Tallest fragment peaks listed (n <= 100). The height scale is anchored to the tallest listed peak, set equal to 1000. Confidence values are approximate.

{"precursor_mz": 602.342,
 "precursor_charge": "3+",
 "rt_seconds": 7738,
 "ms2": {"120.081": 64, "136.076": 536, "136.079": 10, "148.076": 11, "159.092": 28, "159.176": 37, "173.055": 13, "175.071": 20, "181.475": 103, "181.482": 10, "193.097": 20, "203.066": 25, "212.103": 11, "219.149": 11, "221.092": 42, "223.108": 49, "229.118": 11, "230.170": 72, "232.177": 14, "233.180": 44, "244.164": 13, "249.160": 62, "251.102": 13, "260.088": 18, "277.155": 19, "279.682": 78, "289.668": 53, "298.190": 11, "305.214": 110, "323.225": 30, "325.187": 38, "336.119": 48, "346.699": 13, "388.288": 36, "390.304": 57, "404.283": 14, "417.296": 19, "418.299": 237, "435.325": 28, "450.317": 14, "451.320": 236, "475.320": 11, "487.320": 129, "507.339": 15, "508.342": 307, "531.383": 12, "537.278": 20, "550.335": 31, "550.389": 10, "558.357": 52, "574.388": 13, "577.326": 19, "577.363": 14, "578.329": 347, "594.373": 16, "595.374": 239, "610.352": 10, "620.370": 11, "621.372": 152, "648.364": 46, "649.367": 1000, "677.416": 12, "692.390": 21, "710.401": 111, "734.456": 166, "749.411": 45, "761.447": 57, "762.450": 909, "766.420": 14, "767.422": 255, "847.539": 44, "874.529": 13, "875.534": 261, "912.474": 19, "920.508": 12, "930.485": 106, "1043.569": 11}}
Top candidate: (+304.21)-LC(+57.02)ALLYGDSGK(+304.21)
Est. probability: 99%
Alternative assignments: none
Theoretical neutral mass: 1804.0050 Da
Explained intensity: 81%
Bonds covered: 10 of 10
Protein: Glutamate decarboxylase 2 (Gad2, P48320)
Observed mass: 1804.004 Da
Order not shown by the fragments: none
Assignments:
136.076	imm. Y
173.055	internal-GD
175.071	internal-DS-28
193.097	internal-YG-28
203.066	internal-DS
221.092	internal-YG
249.160	internal-LY-28
260.088	internal-GDS
277.155	internal-LY
298.190	y3^2
305.214	intact tag
336.119	internal-YGD
346.699	y4-18^2
390.304	a1
418.299	b1
451.320	y1
508.342	y2
550.335	a2
577.363	y3-18
578.329	b2
595.374	y3
621.372	a3
649.367	b3
692.390	y4-18
710.401	y4
734.456	a4
749.411	y5-18
762.450	b4
767.422	y5
847.539	a5
875.534	b5
912.474	y6-18
930.485	y6
1043.569	y7

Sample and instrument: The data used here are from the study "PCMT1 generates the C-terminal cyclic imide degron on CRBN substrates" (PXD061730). The study covers Homo sapiens and Mus musculus. Protease: trypsin. The measurements used Orbitrap Eclipse as the mass spectrometer and HCD for fragmentation.